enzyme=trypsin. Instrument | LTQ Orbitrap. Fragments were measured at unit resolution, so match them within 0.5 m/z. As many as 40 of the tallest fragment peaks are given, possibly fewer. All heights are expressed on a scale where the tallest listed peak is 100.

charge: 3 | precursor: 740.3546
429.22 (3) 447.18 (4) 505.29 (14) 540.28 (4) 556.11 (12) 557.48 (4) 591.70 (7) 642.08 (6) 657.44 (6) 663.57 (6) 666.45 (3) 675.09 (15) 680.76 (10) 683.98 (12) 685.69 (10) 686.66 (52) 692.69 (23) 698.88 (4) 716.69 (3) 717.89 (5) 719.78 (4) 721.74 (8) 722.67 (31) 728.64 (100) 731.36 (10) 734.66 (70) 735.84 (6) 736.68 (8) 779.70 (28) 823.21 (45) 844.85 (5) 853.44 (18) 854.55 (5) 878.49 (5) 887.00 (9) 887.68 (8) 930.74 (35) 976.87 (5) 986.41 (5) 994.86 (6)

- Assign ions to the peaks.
  734.66 -> precursor-H2O+++ | 823.21 -> y17++ | 930.74 -> y19++ | 779.70 -> y16++ | 692.69 -> y21+++ | 853.44 -> y9+ | 675.09 -> b14-H2O++ | 505.29 -> y10++ | 683.98 -> b14++ | 556.11 -> y11++ | 731.36 -> b8-H2O+ | 685.69 -> y14++ | 887.00 -> y18++ | 721.74 -> y22+++ | 642.08 -> y13++ | 844.85 -> b18++ | 854.55 -> y9+ isotope | 447.18 -> b5+ | 429.22 -> b5-H2O+

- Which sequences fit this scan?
  GSSQSQSSTSTATRPGPAGMAPR
Match probability: 0.99

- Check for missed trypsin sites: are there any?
  Zero missed sites.

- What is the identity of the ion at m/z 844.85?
  The ion b18++ gives the peak at m/z 844.85; it corresponds to the first 18 residues (GSSQSQSSTSTATRPGPA), charge 2+.

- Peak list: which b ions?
  b5, b14 and b18.

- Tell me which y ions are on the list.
  y9, y10, y11, y13, y14, y16, y17, y18, y19, y21 and y22.